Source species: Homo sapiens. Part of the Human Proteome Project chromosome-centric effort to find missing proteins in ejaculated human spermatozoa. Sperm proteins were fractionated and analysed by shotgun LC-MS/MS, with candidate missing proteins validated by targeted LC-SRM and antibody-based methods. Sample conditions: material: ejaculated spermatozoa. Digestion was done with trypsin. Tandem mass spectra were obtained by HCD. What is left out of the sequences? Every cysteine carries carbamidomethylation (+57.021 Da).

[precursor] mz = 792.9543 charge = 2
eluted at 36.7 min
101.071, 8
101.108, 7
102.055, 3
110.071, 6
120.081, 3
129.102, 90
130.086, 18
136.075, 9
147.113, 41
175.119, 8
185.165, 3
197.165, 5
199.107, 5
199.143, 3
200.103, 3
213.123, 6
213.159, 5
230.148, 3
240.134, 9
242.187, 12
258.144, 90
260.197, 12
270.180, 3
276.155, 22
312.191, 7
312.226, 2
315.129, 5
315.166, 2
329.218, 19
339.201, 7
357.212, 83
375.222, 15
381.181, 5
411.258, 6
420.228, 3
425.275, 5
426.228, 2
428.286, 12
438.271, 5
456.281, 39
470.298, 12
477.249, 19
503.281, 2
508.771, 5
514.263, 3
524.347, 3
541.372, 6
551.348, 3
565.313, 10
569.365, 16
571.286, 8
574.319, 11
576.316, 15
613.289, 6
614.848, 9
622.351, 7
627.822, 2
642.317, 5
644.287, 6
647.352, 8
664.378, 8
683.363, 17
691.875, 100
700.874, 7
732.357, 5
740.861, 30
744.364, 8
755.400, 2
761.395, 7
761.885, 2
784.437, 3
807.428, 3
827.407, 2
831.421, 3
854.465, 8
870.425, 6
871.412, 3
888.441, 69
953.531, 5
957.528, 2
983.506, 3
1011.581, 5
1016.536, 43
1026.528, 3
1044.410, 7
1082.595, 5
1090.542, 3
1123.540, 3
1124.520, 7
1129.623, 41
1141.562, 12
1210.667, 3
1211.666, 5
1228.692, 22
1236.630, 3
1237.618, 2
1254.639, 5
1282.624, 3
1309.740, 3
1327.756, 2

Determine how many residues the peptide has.
It has 15 residues.

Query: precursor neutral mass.
Taking the proton mass 1.00728 off the m/z and then multiplying by 2 gives 1583.894 Da.

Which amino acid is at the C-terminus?
The residue is lysine (K).

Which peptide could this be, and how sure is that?
SGLVVLKGQEAQVEK
ID confidence: 99%

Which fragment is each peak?
147.113: y1, 276.155: y2, 375.222: y3, 503.281: y4, 574.319: y5, 831.421: y7, 888.441: y8, 1016.536: y9, 508.771: y9++, 1129.623: y10, 565.313: y10++, 1228.692: y11, 614.848: y11++, 1327.756: y12, 664.378: y12++, 258.144: b3, 357.212: b4, 456.281: b5, 569.365: b6, 1011.581: b10, 1210.667: b12, 1309.740: b13, 129.102: y1-H2O, 130.086: y1-NH3, 870.425: y8-H2O, 871.412: y8-NH3, 1211.666: y11-NH3, 240.134: b3-H2O, 339.201: b4-H2O, 438.271: b5-H2O, 551.348: b6-H2O, 230.148: a3, 329.218: a4, 428.286: a5, 541.372: a6, 784.437: p-NH3++, 185.165: int LV-CO, 199.143: int VV, 200.103: int AQ, 213.159: int LV, 242.187: int LK, 270.180: int GLV, 312.226: int LVV, 315.129: int GQE, 101.071: Q immonium, 101.108: K immonium, 102.055: E immonium

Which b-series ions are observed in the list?
b3, b4, b5, b6, b10, b12 and b13.